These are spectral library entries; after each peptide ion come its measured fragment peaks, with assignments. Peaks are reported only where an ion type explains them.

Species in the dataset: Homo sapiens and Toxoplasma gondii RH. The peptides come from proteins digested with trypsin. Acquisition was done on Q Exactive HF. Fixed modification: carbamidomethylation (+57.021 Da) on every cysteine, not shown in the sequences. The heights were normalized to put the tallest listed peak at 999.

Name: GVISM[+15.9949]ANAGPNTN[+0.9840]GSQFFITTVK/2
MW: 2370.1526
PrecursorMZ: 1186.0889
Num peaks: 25
229.155 17 y2-NH3
235.076 16 int. SM[+15.9949]
306.112 18 int. SM[+15.9949]A
339.202 16 b4-H2O
347.230 36 y3
357.211 17 b4
419.195 26 int. ISM[+15.9949]A
448.278 171 y4
547.291 24 a6
557.272 34 b6-H2O
561.363 78 y5
575.291 21 b6
625.331 21 b7-CH4SO
708.429 110 y6
760.364 61 b8
855.499 81 y7
983.549 83 y8
1070.577 116 y9
1127.617 559 y10
1242.637 538 y11
1343.683 130 y12
1554.781 860 y14
1594.793 136 y15-NH3
1611.806 999 y15
1682.842 250 y16
Conf.: high

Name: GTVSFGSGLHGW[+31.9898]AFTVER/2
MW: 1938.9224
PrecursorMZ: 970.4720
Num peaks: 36
175.119 23 y1
240.135 25 b3-H2O
304.161 13 y2
327.167 23 b4-H2O
345.180 19 b4
403.232 17 y3
504.279 41 y4
531.252 18 b6-H2O
567.771 145 y9^2+
624.316 13 y10^2+
651.350 70 y5
652.823 36 y11^2+
675.311 24 b8-H2O
696.340 79 y12^2+
715.849 25 y13-H2O^2+
722.382 94 y6
724.850 142 y13^2+
788.388 18 b9-H2O
798.386 150 y14^2+
832.900 51 y15-H2O^2+
841.900 231 y15^2+
882.424 19 y16-H2O^2+
891.433 56 y16^2+
923.428 349 y7-NH3
940.451 99 y7
943.470 98 b10
961.472 152 parent-H2O^2+
997.475 968 y8
1134.536 866 y9
1247.630 173 y10
1304.643 372 y11
1391.678 270 y12
1430.681 108 y13-H2O
1448.695 999 y13
1595.766 359 y14
1682.800 376 y15
Conf.: fairly high

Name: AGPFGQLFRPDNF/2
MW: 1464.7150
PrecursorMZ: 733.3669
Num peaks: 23
120.081 14 F immonium
217.134 44 int. PF-CO
226.119 14 b3
245.128 13 int. PF
302.150 11 int. GPF
402.213 15 a5
430.209 21 b5
492.209 44 y4
516.259 19 int. FRPD
631.284 22 y5-NH3
648.310 96 y5
669.337 26 y11^2+
795.380 254 y6
801.393 80 b8-NH3
908.463 300 y7
974.522 79 b9
1019.497 43 y8-NH3
1036.522 215 y8
1076.522 135 y9-NH3
1093.546 999 y9
1186.608 34 b11
1223.594 54 y10-NH3
1240.614 412 y10
Conf.: high